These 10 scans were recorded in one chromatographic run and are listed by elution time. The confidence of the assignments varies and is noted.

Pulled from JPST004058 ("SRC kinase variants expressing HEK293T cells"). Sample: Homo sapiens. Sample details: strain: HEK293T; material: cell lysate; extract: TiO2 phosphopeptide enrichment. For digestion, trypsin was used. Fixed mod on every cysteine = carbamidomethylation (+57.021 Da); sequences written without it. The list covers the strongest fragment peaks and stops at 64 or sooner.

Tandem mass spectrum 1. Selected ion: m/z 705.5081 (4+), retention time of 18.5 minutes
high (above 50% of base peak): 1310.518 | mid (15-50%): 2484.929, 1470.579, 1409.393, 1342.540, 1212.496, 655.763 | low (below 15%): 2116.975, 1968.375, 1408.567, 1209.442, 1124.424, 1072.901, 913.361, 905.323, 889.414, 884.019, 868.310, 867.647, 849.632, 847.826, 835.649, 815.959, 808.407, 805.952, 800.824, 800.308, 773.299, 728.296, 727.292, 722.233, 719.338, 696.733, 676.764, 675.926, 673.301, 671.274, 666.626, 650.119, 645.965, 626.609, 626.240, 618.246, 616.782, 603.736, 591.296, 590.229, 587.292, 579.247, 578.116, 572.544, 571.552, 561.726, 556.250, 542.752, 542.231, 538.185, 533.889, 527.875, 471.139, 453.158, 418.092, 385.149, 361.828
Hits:
1) AFGES[+79.9663]STESDEEEEEGCGHTHCVR (weak)
2) AFGESSTES[+79.9663]DEEEEEGCGHTHCVR (very weak)
3) AFGESST[+79.9663]ESDEEEEEGCGHTHCVR (very weak)
4) AFGESS[+79.9663]TESDEEEEEGCGHTHCVR (very weak)
Protein: E3 ubiquitin-protein ligase PPP1R11 (PPP1R11, O60927)
Explained peaks under the best match:
542.231  y9++
361.828  y9+++
1212.496  y10
671.274  y11++
1470.579  y12
800.308  y13++
1124.424  y19++
867.647  y22+++
727.292  y12-NH3++

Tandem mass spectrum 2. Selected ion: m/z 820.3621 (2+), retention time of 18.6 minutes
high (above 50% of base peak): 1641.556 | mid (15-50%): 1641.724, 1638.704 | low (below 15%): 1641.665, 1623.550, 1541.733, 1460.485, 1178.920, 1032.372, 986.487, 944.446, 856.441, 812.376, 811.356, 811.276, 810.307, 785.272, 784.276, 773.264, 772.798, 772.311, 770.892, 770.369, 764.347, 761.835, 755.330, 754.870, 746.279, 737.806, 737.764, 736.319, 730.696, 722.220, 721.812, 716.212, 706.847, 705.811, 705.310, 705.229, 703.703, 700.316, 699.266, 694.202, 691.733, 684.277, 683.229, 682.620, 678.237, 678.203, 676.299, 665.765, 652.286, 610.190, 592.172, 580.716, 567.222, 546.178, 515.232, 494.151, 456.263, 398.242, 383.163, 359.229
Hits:
1) ETKS[+79.9663]EETLDEGPPK (strong)
Chemical formula: C65H107N16O31P; Calculated mass: 1638.7026 Da; Intensity explained: 6%; Protein: Peptidyl-prolyl cis-trans isomerase FKBP3 (FKBP3, Q00688)
Explained peaks:
398.242  y4
856.441  y8
705.310  y12++
784.276  b6
706.847  y13-H3PO4++
811.356  precursor-H2O++
705.811  y12++ 13C

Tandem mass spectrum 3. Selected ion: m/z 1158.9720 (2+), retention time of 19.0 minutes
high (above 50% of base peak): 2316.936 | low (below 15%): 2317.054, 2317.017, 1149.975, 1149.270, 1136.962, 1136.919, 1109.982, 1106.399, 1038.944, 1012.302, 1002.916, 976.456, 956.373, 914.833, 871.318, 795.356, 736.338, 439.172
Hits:
1) AAGDGEATTPEERES[+79.9663]PTVS[+79.9663]PR (very weak)
2) AAGDGEATT[+79.9663]PEERESPTVS[+79.9663]PR (very weak)
3) AAGDGEAT[+79.9663]TPEERESPTVS[+79.9663]PR (very weak)
Explained peaks under the best match:
439.172  y3
736.338  y6
1038.944  y19-H3PO4++
1109.982  precursor-H3PO4++
1149.975  precursor-H2O++
2316.936  precursor

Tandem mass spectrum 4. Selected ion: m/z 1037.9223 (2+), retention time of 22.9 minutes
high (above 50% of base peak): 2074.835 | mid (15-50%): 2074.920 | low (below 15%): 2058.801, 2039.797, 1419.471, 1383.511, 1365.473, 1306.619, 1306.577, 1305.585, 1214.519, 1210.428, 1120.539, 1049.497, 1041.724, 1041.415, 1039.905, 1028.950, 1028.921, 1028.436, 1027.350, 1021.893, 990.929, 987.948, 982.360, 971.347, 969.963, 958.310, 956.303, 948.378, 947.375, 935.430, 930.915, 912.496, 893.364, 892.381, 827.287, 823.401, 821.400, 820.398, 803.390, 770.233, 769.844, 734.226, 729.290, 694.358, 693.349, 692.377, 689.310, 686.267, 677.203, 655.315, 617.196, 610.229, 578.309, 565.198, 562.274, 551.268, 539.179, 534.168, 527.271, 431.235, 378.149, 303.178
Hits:
1) EYMDACGEANNQNFQQR (strong)
Chemical formula: C83H123N27O32S2; Calculated mass: 2073.8269 Da; Intensity explained: 51%; Protein: Zinc finger CCHC domain-containing protein 8 (ZCCHC8, Q6NZY4)
Explained peaks:
303.178  y2
431.235  y3
578.309  y4
820.398  y6
1305.585  y11
539.179  b4
610.229  b5
956.303  b8
1027.350  b9
1383.511  b12
803.390  y6-NH3
1365.473  b12-H2O
1028.921  precursor-H2O++
2074.835  precursor
1306.577  y11 13C

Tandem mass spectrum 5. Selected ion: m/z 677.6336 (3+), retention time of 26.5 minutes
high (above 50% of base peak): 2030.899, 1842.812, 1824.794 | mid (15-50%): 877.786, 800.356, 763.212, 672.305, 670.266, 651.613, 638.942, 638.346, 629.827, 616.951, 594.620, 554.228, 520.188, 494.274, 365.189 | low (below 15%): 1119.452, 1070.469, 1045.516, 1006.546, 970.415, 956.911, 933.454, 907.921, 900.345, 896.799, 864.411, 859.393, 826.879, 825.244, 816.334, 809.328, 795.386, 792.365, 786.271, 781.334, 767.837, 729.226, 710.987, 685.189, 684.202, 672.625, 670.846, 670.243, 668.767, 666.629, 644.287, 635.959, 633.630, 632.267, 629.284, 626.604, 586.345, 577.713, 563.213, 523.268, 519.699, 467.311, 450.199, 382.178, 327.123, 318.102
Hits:
1) TSQDY[+79.9663]QALTVHDNLAM[+15.9949]K (very weak)
2) TSQDYQALT[+79.9663]VHDNLAM[+15.9949]K (very weak)
Explained peaks under the best match:
365.189  y3
800.356  y13++
1842.812  y15
1824.794  y15-H2O
956.911  y16-NH3++
2030.899  precursor

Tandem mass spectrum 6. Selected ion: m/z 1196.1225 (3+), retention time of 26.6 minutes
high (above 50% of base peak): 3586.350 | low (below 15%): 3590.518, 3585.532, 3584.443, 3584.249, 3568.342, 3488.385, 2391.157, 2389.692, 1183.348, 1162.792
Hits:
1) EGEETEGS[+79.9663]EEDDKENDKTEEMPNDS[+79.9663]VLENK (very weak)
2) EGEET[+79.9663]EGSEEDDKENDKTEEMPNDS[+79.9663]VLENK (very weak)
3) EGEETEGSEEDDKENDKT[+79.9663]EEMPNDS[+79.9663]VLENK (very weak)
Explained peaks under the best match:
3586.350  precursor

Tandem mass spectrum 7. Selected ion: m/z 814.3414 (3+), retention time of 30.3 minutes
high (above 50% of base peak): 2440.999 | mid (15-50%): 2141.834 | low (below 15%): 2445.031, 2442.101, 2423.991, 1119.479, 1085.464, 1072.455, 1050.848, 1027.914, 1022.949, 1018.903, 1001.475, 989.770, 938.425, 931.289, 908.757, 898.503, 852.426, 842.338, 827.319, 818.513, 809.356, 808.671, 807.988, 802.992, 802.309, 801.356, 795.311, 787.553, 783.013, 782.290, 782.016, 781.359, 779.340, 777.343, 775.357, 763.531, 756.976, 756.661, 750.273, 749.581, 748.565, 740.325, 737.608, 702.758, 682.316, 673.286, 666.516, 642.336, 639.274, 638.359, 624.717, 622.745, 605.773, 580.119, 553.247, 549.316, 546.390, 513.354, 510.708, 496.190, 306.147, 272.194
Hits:
1) WISENQDS[+79.9663]ADVDPQEHSFTR (weak)
Explained peaks:
1001.475  y8
842.338  y14++
1027.914  y17++
2141.834  y18
1018.903  y17-H2O++
740.325  b6-H2O
808.671  precursor-NH3+++
2440.999  precursor

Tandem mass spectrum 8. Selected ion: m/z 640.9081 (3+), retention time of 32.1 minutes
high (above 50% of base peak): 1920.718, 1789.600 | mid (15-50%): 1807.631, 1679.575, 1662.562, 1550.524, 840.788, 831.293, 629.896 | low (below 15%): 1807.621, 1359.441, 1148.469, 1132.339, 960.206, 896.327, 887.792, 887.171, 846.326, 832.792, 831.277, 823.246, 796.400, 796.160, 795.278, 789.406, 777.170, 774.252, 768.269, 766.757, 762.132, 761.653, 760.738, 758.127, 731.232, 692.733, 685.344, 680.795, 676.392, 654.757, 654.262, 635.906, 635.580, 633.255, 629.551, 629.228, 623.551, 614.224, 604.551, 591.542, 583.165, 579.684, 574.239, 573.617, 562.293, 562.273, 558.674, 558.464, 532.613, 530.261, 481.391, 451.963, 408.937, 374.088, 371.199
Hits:
1) IQEY[+79.9663]CY[+79.9663]DNIHFMK (very strong)
Chemical formula: C79H115N19O29P2S2; Calculated mass: 1919.7025 Da; Intensity explained: 51%; Protein: eIF5-mimic protein 2 (BZW1, Q7L1Q6)
Explained peaks:
562.273  y4
789.406  y6
574.239  y8++
654.262  y9++
1550.524  y10
1679.575  y11
1807.621  y12
371.199  b3
614.224  b4
774.252  b5
1359.441  b9
887.792  b12++
766.757  y10-H2O++
1662.562  y11-NH3
831.277  y11-H2O++
1789.600  y12-H2O
1920.718  precursor

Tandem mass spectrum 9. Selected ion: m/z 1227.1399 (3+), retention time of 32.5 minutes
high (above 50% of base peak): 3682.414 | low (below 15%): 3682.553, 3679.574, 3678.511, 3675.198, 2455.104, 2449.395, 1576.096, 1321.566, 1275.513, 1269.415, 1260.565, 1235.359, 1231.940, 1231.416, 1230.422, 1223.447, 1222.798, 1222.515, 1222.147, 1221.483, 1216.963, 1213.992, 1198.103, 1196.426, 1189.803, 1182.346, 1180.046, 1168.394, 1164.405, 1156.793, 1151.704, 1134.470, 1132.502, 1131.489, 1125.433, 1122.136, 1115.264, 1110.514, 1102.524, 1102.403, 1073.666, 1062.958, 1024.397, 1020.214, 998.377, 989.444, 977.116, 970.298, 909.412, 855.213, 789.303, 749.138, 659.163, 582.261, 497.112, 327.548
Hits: unassigned

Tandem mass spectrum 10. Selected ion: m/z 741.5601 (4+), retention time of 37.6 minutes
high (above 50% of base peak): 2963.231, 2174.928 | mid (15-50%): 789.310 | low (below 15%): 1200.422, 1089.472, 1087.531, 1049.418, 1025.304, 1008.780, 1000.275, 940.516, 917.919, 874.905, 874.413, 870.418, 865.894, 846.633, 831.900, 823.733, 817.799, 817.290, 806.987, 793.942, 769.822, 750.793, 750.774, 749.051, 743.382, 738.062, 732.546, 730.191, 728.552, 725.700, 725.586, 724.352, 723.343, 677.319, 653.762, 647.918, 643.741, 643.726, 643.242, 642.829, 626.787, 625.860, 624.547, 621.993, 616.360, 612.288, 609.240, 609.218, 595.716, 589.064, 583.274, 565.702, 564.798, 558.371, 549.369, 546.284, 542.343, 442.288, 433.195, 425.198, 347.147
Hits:
1) ASHHIY[+79.9663]PY[+79.9663]SSSQDDEEWLRPVMR (strong)
2) ASHHIY[+79.9663]PYS[+79.9663]SSQDDEEWLRPVMR (very weak)
Chemical formula: C123H181N35O45P2S; Calculated mass: 2962.2147 Da; Intensity explained: 48%; Protein: SWI/SNF complex subunit SMARCC1 (SMARCC1, Q92922)
Explained peaks under the best match:
723.343  y11++
874.413  y14++
583.274  y14+++
917.919  y15++
612.288  y15+++
2174.928  y17
433.195  b4
546.284  b5
789.310  b6
817.290  b13++
940.516  y7-NH3
865.894  y14-NH3++
750.774  b12-H2O++
2963.231  precursor
817.799  b13++ 13C